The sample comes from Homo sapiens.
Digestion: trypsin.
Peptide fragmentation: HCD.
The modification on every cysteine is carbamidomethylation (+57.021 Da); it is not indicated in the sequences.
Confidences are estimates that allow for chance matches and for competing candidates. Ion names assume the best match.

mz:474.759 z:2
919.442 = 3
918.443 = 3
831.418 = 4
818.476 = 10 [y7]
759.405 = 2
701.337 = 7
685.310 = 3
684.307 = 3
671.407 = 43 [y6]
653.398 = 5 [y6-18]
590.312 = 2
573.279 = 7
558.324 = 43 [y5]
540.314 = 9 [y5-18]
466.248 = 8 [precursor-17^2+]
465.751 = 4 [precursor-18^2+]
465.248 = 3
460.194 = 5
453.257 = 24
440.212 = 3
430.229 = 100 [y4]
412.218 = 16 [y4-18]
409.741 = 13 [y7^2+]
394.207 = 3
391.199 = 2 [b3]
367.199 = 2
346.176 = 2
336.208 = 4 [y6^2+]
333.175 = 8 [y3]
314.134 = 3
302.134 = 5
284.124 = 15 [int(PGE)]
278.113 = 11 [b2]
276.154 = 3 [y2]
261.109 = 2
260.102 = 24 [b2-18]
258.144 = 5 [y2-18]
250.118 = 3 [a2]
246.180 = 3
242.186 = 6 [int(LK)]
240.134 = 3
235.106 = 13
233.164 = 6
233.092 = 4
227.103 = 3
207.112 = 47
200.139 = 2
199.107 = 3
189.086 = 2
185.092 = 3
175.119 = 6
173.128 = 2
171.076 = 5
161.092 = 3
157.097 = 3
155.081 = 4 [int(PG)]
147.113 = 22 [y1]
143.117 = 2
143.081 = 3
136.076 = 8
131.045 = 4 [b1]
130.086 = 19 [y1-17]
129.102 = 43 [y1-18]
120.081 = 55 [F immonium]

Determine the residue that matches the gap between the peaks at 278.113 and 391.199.
The gap equals 113.086 and corresponds to leucine or isoleucine (L/I), which has a residue mass of 113.084.

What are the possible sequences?
(carb)-SFLKPGEK
Match confidence: 99%
Could also be: none

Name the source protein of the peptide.
Paraspeckle component 1 (PSPC1, Q8WXF1), residues 69 to 76.

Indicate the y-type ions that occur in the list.
y1, y2, y3, y4, y5, y6 and y7.

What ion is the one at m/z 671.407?
m/z: 671.407 | Ion: y6 | Description: the last 6 residues (LKPGEK), charge 1+